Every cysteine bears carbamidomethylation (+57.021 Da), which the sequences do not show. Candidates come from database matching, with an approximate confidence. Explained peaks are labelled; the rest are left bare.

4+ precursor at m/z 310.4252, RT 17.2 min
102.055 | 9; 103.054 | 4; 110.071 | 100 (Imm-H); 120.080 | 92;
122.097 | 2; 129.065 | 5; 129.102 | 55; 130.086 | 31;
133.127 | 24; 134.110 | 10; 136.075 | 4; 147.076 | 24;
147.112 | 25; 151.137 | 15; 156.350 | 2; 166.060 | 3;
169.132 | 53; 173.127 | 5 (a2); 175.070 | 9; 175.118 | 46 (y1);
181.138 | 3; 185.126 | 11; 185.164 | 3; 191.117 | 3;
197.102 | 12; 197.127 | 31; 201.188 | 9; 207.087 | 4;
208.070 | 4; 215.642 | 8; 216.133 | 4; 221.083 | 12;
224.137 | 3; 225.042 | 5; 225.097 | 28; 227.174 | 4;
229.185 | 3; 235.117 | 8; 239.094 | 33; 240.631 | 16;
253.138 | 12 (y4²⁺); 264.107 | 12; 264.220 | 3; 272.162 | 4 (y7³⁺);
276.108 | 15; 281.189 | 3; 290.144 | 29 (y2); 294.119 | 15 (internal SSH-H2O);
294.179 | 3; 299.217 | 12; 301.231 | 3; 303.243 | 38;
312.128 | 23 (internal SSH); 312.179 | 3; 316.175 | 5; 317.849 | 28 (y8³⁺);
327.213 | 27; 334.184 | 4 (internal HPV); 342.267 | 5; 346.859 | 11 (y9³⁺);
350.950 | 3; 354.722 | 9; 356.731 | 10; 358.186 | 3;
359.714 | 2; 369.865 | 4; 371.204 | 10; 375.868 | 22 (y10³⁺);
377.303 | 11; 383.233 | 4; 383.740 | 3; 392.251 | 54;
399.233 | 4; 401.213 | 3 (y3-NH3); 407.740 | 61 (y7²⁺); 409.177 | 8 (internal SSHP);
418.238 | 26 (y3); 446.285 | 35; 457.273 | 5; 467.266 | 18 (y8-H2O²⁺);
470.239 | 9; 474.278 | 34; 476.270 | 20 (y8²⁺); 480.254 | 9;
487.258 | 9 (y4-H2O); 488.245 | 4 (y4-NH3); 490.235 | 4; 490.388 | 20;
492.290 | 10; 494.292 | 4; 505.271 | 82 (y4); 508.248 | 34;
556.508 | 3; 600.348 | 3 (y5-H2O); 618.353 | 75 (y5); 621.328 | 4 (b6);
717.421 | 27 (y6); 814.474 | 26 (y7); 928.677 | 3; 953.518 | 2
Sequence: LSSHPVLSKDR
Match confidence: 0.99
Chemical formula: C53H91N17O17
Error: -5.0 ppm
Intensity explained: 40%
Precursor neutral mass: 1237.672 Da
Stretches of unproven order: none

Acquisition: Taxonomy: Homo sapiens. Experimental condition: extract: whole proteome; method: triplex SILAC (light/medium/heavy), basic reversed-phase fractionation, Q Exactive; silac mix: light lenalidomide 1 uM, medium lenalidomide 10 uM, heavy DMSO; fraction: 23. Digestion protease: trypsin. Fragmentation: HCD.